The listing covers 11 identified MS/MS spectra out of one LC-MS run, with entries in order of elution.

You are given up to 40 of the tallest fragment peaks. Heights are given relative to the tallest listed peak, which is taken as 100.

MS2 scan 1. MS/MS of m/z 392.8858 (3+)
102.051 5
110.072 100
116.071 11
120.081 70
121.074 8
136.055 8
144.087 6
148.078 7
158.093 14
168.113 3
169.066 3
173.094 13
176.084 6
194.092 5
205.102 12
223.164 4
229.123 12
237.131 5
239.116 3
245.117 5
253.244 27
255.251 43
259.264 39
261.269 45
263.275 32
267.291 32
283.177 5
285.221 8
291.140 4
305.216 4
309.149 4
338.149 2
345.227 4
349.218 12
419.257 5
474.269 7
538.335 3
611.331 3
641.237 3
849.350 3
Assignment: (+304.21)-NFHEAVR (90%)
Modified residues: a TMTpro tag on the N-terminus | Elemental formula: C46[13C]7H82N14[15N]2O14 | Calculated monoisotopic mass: 1175.6372 Da | Matched intensity: 38% | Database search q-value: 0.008
Interpreted peaks: {"immonium H": 110.072, "immonium F": 120.081, "y(1)-NH3": 158.093, "y(4)-NH3²⁺": 229.123, "whole tag": 305.216, "y(3)": 345.227, "b(1)": 419.257, "y(4)": 474.269, "a(2)": 538.335, "y(5)": 611.331}

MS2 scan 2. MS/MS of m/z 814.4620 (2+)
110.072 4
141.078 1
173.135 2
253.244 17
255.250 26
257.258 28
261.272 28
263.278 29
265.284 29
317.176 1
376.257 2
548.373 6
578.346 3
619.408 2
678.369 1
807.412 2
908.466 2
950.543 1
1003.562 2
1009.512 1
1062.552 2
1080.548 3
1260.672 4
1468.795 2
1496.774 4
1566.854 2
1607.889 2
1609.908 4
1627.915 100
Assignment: (+304.21)-AGSASETTAPK(+304.21) (90%)
Modified residues: a TMTpro tag on the N-terminus and a TMTpro tag on K11 | Elemental formula: C57[13C]14H120N14[15N]4O24 | Calculated monoisotopic mass: 1626.9074 Da | Matched intensity: 39% | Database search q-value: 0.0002 | Source protein: Fatty acid synthase (Fasn, G3GXD7) | Protein positions: 2187-2197
Interpreted peaks: {"b(1)": 376.257, "y(2)": 548.373, "y(3)": 619.408, "b(5)": 678.369, "b(6)": 807.412, "b(7)": 908.466, "y(6)": 950.543, "b(8)": 1009.512, "b(9)-H2O": 1062.552, "b(9)": 1080.548, "p": 1627.915}

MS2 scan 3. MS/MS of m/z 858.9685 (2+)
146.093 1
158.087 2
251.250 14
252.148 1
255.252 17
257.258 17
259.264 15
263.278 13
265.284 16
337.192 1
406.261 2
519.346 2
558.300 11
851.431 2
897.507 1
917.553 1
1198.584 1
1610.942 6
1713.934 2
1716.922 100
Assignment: (+304.21)-TLPQAQTDPAQSR (90%)
Modified residues: a TMTpro tag on the N-terminus | Elemental formula: C66[13C]7H122N20[15N]2O25 | Calculated monoisotopic mass: 1715.9127 Da | Matched intensity: 52% | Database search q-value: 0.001
Interpreted peaks: {"b(1)": 406.261, "b(2)": 519.346, "y(5)": 558.300, "y(11)": 1198.584, "p": 1716.922}

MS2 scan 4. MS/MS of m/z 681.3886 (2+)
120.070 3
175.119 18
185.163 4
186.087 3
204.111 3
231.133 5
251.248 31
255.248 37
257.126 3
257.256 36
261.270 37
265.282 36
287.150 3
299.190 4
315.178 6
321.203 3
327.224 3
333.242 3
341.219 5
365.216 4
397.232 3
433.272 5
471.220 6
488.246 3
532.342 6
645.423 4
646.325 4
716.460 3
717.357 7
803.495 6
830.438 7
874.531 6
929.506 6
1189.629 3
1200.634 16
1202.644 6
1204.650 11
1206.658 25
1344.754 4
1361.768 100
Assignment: (+304.21)-QVLASAPTDR (99%)
Modified residues: a TMTpro tag on the N-terminus | Elemental formula: C52[13C]7H101N15[15N]2O19 | Calculated monoisotopic mass: 1360.7635 Da | Matched intensity: 37% | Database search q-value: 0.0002
Interpreted peaks: {"y(1)": 175.119, "b(1)": 433.272, "y(4)-NH3": 471.220, "y(4)": 488.246, "b(2)": 532.342, "b(3)": 645.423, "b(4)": 716.460, "y(7)": 717.357, "b(5)": 803.495, "y(8)": 830.438, "b(6)": 874.531, "y(9)": 929.506, "p": 1361.768}

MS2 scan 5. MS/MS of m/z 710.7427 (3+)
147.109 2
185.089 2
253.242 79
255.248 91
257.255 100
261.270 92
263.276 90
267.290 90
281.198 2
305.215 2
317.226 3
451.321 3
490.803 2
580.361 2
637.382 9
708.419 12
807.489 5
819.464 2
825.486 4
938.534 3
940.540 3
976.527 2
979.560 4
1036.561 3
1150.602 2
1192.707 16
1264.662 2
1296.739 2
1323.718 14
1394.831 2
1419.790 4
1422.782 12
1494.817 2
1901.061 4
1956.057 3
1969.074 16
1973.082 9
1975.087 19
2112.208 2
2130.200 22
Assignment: (+304.21)-EK(+304.21)NPDMVAGEK(+304.21) (90%)
Modified residues: a TMTpro tag on the N-terminus, a TMTpro tag on K2 and a TMTpro tag on K11 | Elemental formula: C74[13C]21H159N17[15N]6O28S | Calculated monoisotopic mass: 2129.1972 Da | Matched intensity: 12% | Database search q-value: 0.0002
Interpreted peaks: {"whole tag": 305.215, "y(1)": 451.321, "b(3)²⁺": 490.803, "y(2)": 580.361, "y(3)": 637.382, "y(4)": 708.419, "y(5)": 807.489, "y(6)": 938.534, "y(8)": 1150.602, "y(9)": 1264.662, "b(6)": 1323.718, "b(7)": 1422.782, "p": 2130.200}

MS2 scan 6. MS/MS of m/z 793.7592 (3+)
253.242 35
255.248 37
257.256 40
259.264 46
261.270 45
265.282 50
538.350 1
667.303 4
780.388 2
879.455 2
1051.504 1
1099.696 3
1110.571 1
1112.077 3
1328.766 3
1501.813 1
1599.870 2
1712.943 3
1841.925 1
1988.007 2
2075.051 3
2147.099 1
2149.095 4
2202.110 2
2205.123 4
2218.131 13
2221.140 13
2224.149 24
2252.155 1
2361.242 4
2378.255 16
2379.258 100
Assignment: (+304.21)-SC(+57.02)DLVGDNDK(+304.21)ESK(+304.21) (90%)
Modified residues: a TMTpro tag on the N-terminus, carbamidomethylation on C2, a TMTpro tag on K10 and a TMTpro tag on K13 | Elemental formula: C81[13C]21H170N20[15N]6O35S | Calculated monoisotopic mass: 2378.2569 Da | Matched intensity: 26% | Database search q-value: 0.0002 | Source protein: Cation-dependent mannose-6-phosphate receptor (M6pr, A0A8C2MCD2) | Protein positions: 32-44
Interpreted peaks: {"y(2)": 538.350, "b(3)": 667.303, "b(4)": 780.388, "b(5)": 879.455, "b(7)": 1051.504, "y(4)": 1099.696, "y(6)": 1328.766, "y(9)": 1599.870, "b(11)": 1841.925, "y(12)": 1988.007, "p": 2379.258}

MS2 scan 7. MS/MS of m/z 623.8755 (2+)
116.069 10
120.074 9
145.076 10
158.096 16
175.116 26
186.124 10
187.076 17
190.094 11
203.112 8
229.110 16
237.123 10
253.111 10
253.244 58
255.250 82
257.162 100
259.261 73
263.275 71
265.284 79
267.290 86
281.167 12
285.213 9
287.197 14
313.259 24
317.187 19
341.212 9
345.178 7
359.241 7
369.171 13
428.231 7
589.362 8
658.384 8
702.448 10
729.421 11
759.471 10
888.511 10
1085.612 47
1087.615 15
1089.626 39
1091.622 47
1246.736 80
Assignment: (+304.21)-NVALGEAIR (90%)
Modified residues: a TMTpro tag on the N-terminus | Elemental formula: C48[13C]7H96N14[15N]2O16 | Calculated monoisotopic mass: 1245.7366 Da | Matched intensity: 15% | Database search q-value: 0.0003
Interpreted peaks: {"y(1)": 175.116, "y(3)": 359.241, "b(3)": 589.362, "y(6)": 658.384, "b(4)": 702.448, "y(7)": 729.421, "b(5)": 759.471, "b(6)": 888.511, "p": 1246.736}

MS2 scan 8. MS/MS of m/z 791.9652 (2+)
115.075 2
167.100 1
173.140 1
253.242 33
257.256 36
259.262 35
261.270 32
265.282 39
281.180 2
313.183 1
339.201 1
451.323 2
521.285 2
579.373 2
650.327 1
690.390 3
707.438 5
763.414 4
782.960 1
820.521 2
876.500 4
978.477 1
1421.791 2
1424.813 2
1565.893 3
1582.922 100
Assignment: (+304.21)-TDELIQQK(+304.21) (90%)
Modified residues: a TMTpro tag on the N-terminus and a TMTpro tag on K8 | Elemental formula: C57[13C]14H121N13[15N]4O22 | Calculated monoisotopic mass: 1581.9223 Da | Matched intensity: 39% | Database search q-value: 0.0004
Interpreted peaks: {"y(1)": 451.323, "b(2)": 521.285, "y(2)": 579.373, "b(3)": 650.327, "y(3)": 707.438, "b(4)": 763.414, "p-H2O²⁺": 782.960, "y(4)": 820.521, "b(5)": 876.500, "p": 1582.922}

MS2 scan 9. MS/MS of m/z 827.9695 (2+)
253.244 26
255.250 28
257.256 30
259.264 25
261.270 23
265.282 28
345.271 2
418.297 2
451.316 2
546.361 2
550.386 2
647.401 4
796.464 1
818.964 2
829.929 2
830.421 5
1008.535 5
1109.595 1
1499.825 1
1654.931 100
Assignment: (+304.21)-IQTPDMDVK(+304.21) (90%)
Modified residues: a TMTpro tag on the N-terminus and a TMTpro tag on K9 | Elemental formula: C60[13C]14H125N13[15N]4O22S | Calculated monoisotopic mass: 1653.9257 Da | Matched intensity: 41% | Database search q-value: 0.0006
Interpreted peaks: {"b(1)": 418.297, "y(1)": 451.316, "b(2)": 546.361, "y(2)": 550.386, "b(3)": 647.401, "y(4)": 796.464, "p-H2O²⁺": 818.964, "y(6)": 1008.535, "y(7)": 1109.595, "p": 1654.931}

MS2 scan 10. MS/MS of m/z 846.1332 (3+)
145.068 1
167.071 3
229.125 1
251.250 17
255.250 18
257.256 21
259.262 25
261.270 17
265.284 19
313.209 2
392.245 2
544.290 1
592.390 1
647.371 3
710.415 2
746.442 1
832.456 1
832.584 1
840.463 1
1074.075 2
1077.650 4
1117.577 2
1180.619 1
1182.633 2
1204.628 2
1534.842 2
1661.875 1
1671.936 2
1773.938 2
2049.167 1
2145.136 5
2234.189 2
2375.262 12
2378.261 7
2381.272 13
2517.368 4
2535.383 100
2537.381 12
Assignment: (+304.21)-SPSAVQQDNLDEDLIRK(+304.21) (90%)
Modified residues: a TMTpro tag on the N-terminus and a TMTpro tag on K17 | Elemental formula: C96[13C]14H184N26[15N]4O37 | Calculated monoisotopic mass: 2535.3790 Da | Matched intensity: 8% | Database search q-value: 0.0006 | Source protein: Ubiquitin-like modifier-activating enzyme 1 (Uba1, G3IBG3) | Protein positions: 369-385
Interpreted peaks: {"b(1)": 392.245, "b(4)": 647.371, "y(9)²⁺": 710.415, "b(5)": 746.442, "p-NH3³⁺": 840.463, "y(6)": 1077.650, "b(8)": 1117.577, "y(10)": 1534.842, "y(12)-NH3": 1773.938, "y(16)": 2145.136}

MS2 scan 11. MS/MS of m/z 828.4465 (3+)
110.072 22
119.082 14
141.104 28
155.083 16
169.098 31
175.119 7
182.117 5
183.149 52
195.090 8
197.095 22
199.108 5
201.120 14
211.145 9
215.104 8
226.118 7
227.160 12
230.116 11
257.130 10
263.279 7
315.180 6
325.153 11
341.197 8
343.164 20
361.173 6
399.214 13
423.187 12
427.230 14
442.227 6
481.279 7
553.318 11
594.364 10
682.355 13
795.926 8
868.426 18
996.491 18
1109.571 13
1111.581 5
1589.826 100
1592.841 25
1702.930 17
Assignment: (+42.01)-ATQVEPLLPAGAALLQADEHGLAR (90%)
Modified residues: acetylation on the N-terminus | Elemental formula: C109H179N31O35 | Calculated monoisotopic mass: 2482.3180 Da | Matched intensity: 67% | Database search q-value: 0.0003 | Source protein: LOW QUALITY PROTEIN: la-related protein 1 isoform X2 (Larp1, A0A8C2MEK4) | Protein positions: 2-25
Interpreted peaks: {"immonium H": 110.072, "int(PA-CO)": 141.104, "int(PA)": 169.098, "y(1)": 175.119, "int(PL-CO)": 183.149, "b(2)-H2O": 197.095, "int(PL)": 211.145, "b(2)": 215.104, "int(PAG)": 226.118, "b(3)-H2O": 325.153, "b(3)": 343.164, "b(4)": 442.227, "int(PAGAAL)": 481.279, "y(5)": 553.318, "y(6)": 682.355, "y(8)": 868.426, "y(9)": 996.491, "y(10)": 1109.571, "y(16)": 1589.826, "y(17)": 1702.930}

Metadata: Sampled organism(s): Cricetulus griseus. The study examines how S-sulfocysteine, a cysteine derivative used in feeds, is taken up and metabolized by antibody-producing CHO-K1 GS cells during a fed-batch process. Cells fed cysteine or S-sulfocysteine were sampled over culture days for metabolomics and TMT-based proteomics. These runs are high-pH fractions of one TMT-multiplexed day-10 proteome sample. Cell pellets lysed in RIPA, reduced/alkylated, on-bead trypsin digestion (KingFisher), TMTpro 16plex labeling, mixed, high-pH reversed-phase fractionation; nanoLC on Aurora C18 column with timsTOF Pro in DDA-PASEF positive mode. The sample: run type: fraction series; strain: CHO-K1 GS; material: cells; extract: tryptic peptides, high pH reversed-phase fraction; fraction: fraction 2. The proteins were cleaved with trypsin. For these measurements the instrument was timsTOF Pro.